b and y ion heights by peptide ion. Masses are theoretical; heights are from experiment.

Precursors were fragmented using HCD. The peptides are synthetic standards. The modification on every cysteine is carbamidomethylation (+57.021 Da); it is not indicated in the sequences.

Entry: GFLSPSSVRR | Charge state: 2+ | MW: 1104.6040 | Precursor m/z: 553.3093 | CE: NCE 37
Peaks
175.119 (rel. int. 86) = y1
205.097 (rel. int. 100) = b2
302.680 (rel. int. 3) = y5^2
318.181 (rel. int. 38) = b3
331.220 (rel. int. 3) = y2
351.206 (rel. int. 83) = y6^2
394.722 (rel. int. 61) = y7^2
405.213 (rel. int. 14) = b4
430.288 (rel. int. 3) = y3
451.264 (rel. int. 37) = y8^2
517.320 (rel. int. 5) = y4
524.799 (rel. int. 14) = y9^2
604.353 (rel. int. 10) = y5
701.405 (rel. int. 67) = y6
788.437 (rel. int. 41) = y7
901.521 (rel. int. 12) = y8
931.500 (rel. int. 9) = b9

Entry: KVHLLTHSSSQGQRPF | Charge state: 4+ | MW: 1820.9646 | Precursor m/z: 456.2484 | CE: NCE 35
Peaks
166.086 (rel. int. 13) = y1
183.118 (rel. int. 5) = b3^2
228.171 (rel. int. 8) = b2
239.660 (rel. int. 3) = b4^2
263.139 (rel. int. 66) = y2
274.153 (rel. int. 3) = y4^2
277.173 (rel. int. 5) = b7^3
296.202 (rel. int. 3) = b5^2
302.664 (rel. int. 3) = y5^2
306.184 (rel. int. 6) = b8^3
335.194 (rel. int. 4) = b9^3
346.726 (rel. int. 1) = b6^2
364.205 (rel. int. 5) = b10^3
365.230 (rel. int. 30) = b3
366.693 (rel. int. 1) = y6^2
406.891 (rel. int. 1) = b11^3
415.256 (rel. int. 23) = b7^2
419.240 (rel. int. 64) = y3
458.772 (rel. int. 21) = b8^2
478.314 (rel. int. 9) = b4
502.288 (rel. int. 13) = b9^2
520.618 (rel. int. 4) = b14^3
545.804 (rel. int. 25) = b10^2
547.299 (rel. int. 39) = y4
565.771 (rel. int. 2) = y10^2
591.398 (rel. int. 4) = b5
604.320 (rel. int. 100) = y5
609.833 (rel. int. 2) = b11^2
638.344 (rel. int. 3) = b12^2
692.445 (rel. int. 4) = b6
729.378 (rel. int. 1) = y13^2
732.379 (rel. int. 5) = y6
819.411 (rel. int. 4) = y7
829.504 (rel. int. 2) = b7
906.443 (rel. int. 1) = y8
916.536 (rel. int. 1) = b8
993.475 (rel. int. 2) = y9

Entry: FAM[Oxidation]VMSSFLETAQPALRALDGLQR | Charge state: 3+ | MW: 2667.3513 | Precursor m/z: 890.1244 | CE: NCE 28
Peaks
219.113 (rel. int. 11) = b2
366.148 (rel. int. 47) = b3
465.217 (rel. int. 23) = b4
473.283 (rel. int. 23) = y4
596.257 (rel. int. 10) = b5
605.357 (rel. int. 11) = y11^2
669.386 (rel. int. 11) = y12^2
683.289 (rel. int. 9) = b6
704.905 (rel. int. 9) = y13^2
755.428 (rel. int. 16) = y14^2
819.950 (rel. int. 32) = y15^2
876.492 (rel. int. 33) = y16^2
950.026 (rel. int. 34) = y17^2
993.542 (rel. int. 55) = y18^2
1037.058 (rel. int. 100) = y19^2
1102.578 (rel. int. 87) = y20^2
1152.112 (rel. int. 42) = y21^2
1225.630 (rel. int. 8) = y22^2
1261.149 (rel. int. 5) = y23^2

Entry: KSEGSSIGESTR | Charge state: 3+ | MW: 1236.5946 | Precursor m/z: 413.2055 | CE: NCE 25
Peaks
175.119 (rel. int. 6) = y1
275.135 (rel. int. 5) = y5^2
331.677 (rel. int. 4) = y6^2
363.199 (rel. int. 34) = y3
492.241 (rel. int. 16) = y4
549.263 (rel. int. 100) = y5
555.257 (rel. int. 6) = y11^2
576.262 (rel. int. 57) = b6
662.347 (rel. int. 6) = y6
689.346 (rel. int. 6) = b7

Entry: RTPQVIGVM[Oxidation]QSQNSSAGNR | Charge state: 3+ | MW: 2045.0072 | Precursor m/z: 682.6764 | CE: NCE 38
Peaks
175.119 (rel. int. 25) = y1
258.156 (rel. int. 14) = b2
289.162 (rel. int. 3) = y2
291.672 (rel. int. 9) = b5^2
346.183 (rel. int. 26) = y3
348.214 (rel. int. 6) = b6^2
376.724 (rel. int. 18) = b7^2
417.220 (rel. int. 28) = y4
426.259 (rel. int. 6) = b8^2
483.267 (rel. int. 52) = b4
499.776 (rel. int. 2) = b9^2
504.252 (rel. int. 37) = y5
582.336 (rel. int. 95) = b5
591.284 (rel. int. 59) = y6
695.420 (rel. int. 59) = b6
705.327 (rel. int. 77) = y7
752.441 (rel. int. 100) = b7
833.386 (rel. int. 48) = y8
851.510 (rel. int. 69) = b8
920.418 (rel. int. 69) = y9
998.545 (rel. int. 18) = b9
1048.477 (rel. int. 36) = y10
1126.604 (rel. int. 3) = b10
1195.512 (rel. int. 6) = y11
1351.602 (rel. int. 2) = y13

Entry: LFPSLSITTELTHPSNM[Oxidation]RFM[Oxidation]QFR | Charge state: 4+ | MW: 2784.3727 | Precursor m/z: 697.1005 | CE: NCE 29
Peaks
175.119 (rel. int. 13) = y1
261.160 (rel. int. 79) = b2
322.187 (rel. int. 6) = y2
358.213 (rel. int. 6) = b3
449.210 (rel. int. 6) = y10^3
566.273 (rel. int. 15) = y13^3
642.970 (rel. int. 21) = y15^3
645.361 (rel. int. 9) = b6
673.311 (rel. int. 98) = y10^2
676.652 (rel. int. 60) = y16^3
681.351 (rel. int. 10) = b18^3
714.347 (rel. int. 26) = y17^3
741.840 (rel. int. 37) = y11^2
743.358 (rel. int. 79) = y18^3
744.350 (rel. int. 34) = y5
781.052 (rel. int. 53) = y19^3
792.364 (rel. int. 52) = y12^2
810.063 (rel. int. 49) = y20^3
822.071 (rel. int. 22) = b21^3
842.414 (rel. int. 100) = y21^3
848.906 (rel. int. 22) = y13^2
859.492 (rel. int. 9) = b8
900.451 (rel. int. 10) = y6
913.427 (rel. int. 34) = y14^2
963.951 (rel. int. 48) = y15^2
1014.475 (rel. int. 68) = y16^2
1071.017 (rel. int. 13) = y17^2
1114.533 (rel. int. 33) = y18^2
1171.075 (rel. int. 11) = y19^2
1214.591 (rel. int. 13) = y20^2

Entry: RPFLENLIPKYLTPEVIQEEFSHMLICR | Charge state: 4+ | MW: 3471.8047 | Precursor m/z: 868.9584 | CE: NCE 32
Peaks
175.119 (rel. int. 15) = y1
322.182 (rel. int. 2) = b5^2
335.150 (rel. int. 10) = y2
379.203 (rel. int. 8) = b6^2
415.212 (rel. int. 6) = y6^2
435.745 (rel. int. 12) = b7^2
448.234 (rel. int. 10) = y3
458.728 (rel. int. 4) = y7^2
492.287 (rel. int. 4) = b8^2
514.314 (rel. int. 3) = b4
532.262 (rel. int. 5) = y8^2
561.318 (rel. int. 9) = y4
596.784 (rel. int. 5) = y9^2
629.975 (rel. int. 3) = y15^3
643.356 (rel. int. 6) = b5
661.305 (rel. int. 4) = y10^2
686.393 (rel. int. 8) = b11^2
692.358 (rel. int. 14) = y5
725.334 (rel. int. 4) = y11^2
742.935 (rel. int. 6) = b12^2
757.399 (rel. int. 34) = b6
781.876 (rel. int. 5) = y12^2
793.459 (rel. int. 4) = b13^2
829.417 (rel. int. 18) = y6
830.755 (rel. int. 9) = y20^3
831.411 (rel. int. 31) = y13^2
870.483 (rel. int. 58) = b7
906.506 (rel. int. 8) = b15^2
916.449 (rel. int. 14) = y7
944.458 (rel. int. 36) = y15^2
956.041 (rel. int. 6) = b16^2
983.567 (rel. int. 100) = b8
994.982 (rel. int. 16) = y16^2
1051.524 (rel. int. 10) = y17^2
1063.518 (rel. int. 15) = y8
1133.056 (rel. int. 13) = y18^2
1192.560 (rel. int. 9) = y9
1197.103 (rel. int. 5) = y19^2
1208.715 (rel. int. 4) = b10
1245.630 (rel. int. 18) = y20^2
1321.603 (rel. int. 13) = y10
1449.661 (rel. int. 11) = y11
1562.745 (rel. int. 5) = y12

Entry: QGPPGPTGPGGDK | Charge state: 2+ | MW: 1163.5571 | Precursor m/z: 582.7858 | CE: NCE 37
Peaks
147.113 (rel. int. 52) = y1
186.087 (rel. int. 22) = b2
262.140 (rel. int. 16) = y2
283.140 (rel. int. 59) = b3
319.161 (rel. int. 14) = y3
441.719 (rel. int. 33) = y10^2
473.235 (rel. int. 76) = y5
530.257 (rel. int. 86) = y6
631.305 (rel. int. 25) = y7
728.357 (rel. int. 79) = y8
785.379 (rel. int. 64) = y9
882.432 (rel. int. 100) = y10

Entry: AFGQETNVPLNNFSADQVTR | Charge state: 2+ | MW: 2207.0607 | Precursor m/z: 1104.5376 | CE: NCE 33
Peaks
175.119 (rel. int. 5) = y1
219.113 (rel. int. 8) = b2
276.134 (rel. int. 2) = b3
276.167 (rel. int. 5) = y2
375.235 (rel. int. 3) = y3
404.193 (rel. int. 4) = b4
503.294 (rel. int. 26) = y4
533.235 (rel. int. 5) = b5
618.321 (rel. int. 5) = y5
634.283 (rel. int. 3) = b6
681.344 (rel. int. 2) = y12^2
689.358 (rel. int. 4) = y6
748.326 (rel. int. 4) = b7
776.390 (rel. int. 8) = y7
847.394 (rel. int. 9) = b8
923.458 (rel. int. 6) = y8
944.447 (rel. int. 1) = b9
1037.501 (rel. int. 5) = y9
1151.544 (rel. int. 6) = y10
1264.628 (rel. int. 3) = y11
1361.681 (rel. int. 100) = y12
1460.749 (rel. int. 7) = y13
1574.792 (rel. int. 5) = y14
1675.840 (rel. int. 4) = y15
1804.882 (rel. int. 1) = y16

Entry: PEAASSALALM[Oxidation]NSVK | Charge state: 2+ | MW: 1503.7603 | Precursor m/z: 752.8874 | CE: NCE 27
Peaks
147.113 (rel. int. 21) = y1
227.103 (rel. int. 100) = b2
246.181 (rel. int. 4) = y2
298.140 (rel. int. 82) = b3
333.213 (rel. int. 5) = y3
369.177 (rel. int. 49) = b4
446.252 (rel. int. 5) = y8^2
447.256 (rel. int. 12) = y4
456.209 (rel. int. 24) = b5
543.241 (rel. int. 9) = b6
594.292 (rel. int. 32) = y5
707.376 (rel. int. 39) = y6
727.362 (rel. int. 17) = b8
778.413 (rel. int. 54) = y7
798.399 (rel. int. 14) = b9
891.497 (rel. int. 61) = y8
911.483 (rel. int. 8) = b10
962.534 (rel. int. 30) = y9
1049.566 (rel. int. 50) = y10
1136.598 (rel. int. 50) = y11
1207.635 (rel. int. 29) = y12
1278.672 (rel. int. 46) = y13
1407.715 (rel. int. 12) = y14

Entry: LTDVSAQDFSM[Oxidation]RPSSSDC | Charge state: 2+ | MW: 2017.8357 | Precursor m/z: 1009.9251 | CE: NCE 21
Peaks
179.048 (rel. int. 7) = y1
294.075 (rel. int. 13) = y2
330.166 (rel. int. 26) = b3
381.107 (rel. int. 16) = y3
429.234 (rel. int. 41) = b4
468.139 (rel. int. 15) = y4
516.266 (rel. int. 25) = b5
587.304 (rel. int. 22) = b6
652.224 (rel. int. 73) = y6
715.362 (rel. int. 31) = b7
752.296 (rel. int. 4) = y13^2
795.812 (rel. int. 30) = y14^2
808.325 (rel. int. 35) = y7
819.875 (rel. int. 10) = b15^2
830.389 (rel. int. 31) = b8
845.346 (rel. int. 22) = y15^2
863.391 (rel. int. 13) = b16^2
902.859 (rel. int. 37) = y16^2
920.905 (rel. int. 100) = b17^2
953.383 (rel. int. 13) = y17^2
955.361 (rel. int. 19) = y8
977.457 (rel. int. 32) = b9
1042.393 (rel. int. 71) = y9
1064.490 (rel. int. 9) = b10
1189.461 (rel. int. 42) = y10
1211.525 (rel. int. 12) = b11
1304.488 (rel. int. 62) = y11
1367.626 (rel. int. 56) = b12
1432.547 (rel. int. 45) = y12
1503.584 (rel. int. 38) = y13
1551.711 (rel. int. 14) = b14
1590.616 (rel. int. 68) = y14
1638.743 (rel. int. 10) = b15
1689.684 (rel. int. 5) = y15
1725.775 (rel. int. 5) = b16